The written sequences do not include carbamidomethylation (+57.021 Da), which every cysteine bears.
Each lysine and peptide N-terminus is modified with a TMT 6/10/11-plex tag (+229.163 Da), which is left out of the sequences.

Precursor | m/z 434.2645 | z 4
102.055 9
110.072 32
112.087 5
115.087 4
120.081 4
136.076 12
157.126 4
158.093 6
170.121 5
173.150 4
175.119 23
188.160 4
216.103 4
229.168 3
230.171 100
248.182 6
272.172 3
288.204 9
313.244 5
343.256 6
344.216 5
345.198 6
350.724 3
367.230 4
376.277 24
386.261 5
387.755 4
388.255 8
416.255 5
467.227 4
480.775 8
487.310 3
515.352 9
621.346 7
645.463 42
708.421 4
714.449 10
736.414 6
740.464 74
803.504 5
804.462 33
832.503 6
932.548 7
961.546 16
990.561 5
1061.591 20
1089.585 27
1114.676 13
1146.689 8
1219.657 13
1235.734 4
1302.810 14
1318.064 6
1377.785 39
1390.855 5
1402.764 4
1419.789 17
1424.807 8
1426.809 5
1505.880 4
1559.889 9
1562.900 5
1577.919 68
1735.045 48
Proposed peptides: {"DKEEEIRK": "90%"}
Error: -0.2 ppm | Share of listed intensity explained: 30% | Bonds covered: 5 of 7 | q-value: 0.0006 | Observed mass: 1733.029 Da
Peaks accounted for: 376.277 is y1 +K | 645.463 is y3 +IR | 387.755 is y4(2+) +E | 345.198 is b1 +D | 416.255 is b3(2+) +KE | 480.775 is b4(2+) +E | 1089.585 is b5 +E | 515.352 is y2-NH3 | 803.504 is a3 | 1061.591 is a5 | 102.055 is Imm-E | 112.087 is Imm-R-NH3 | 230.171 is whole tag

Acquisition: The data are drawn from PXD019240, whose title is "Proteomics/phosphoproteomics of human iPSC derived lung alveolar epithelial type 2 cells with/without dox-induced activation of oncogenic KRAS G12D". The sample originates from Homo sapiens. Conditions of this sample: strain: iPSC line with NKX2-1 GFP and SFTPC tdTomato reporters; material: iPSC-derived alveolar epithelial type 2 cells; genotype: doxycycline-inducible KRAS G12D in AAVS1; extract: whole proteome; tmt mix: doxycycline vs vehicle. Cleaved with trypsin. Mass spectrometer used: Q Exactive HF-X. Fragment m/z values are singly charged equivalents where a charge could be assigned, and as recorded otherwise.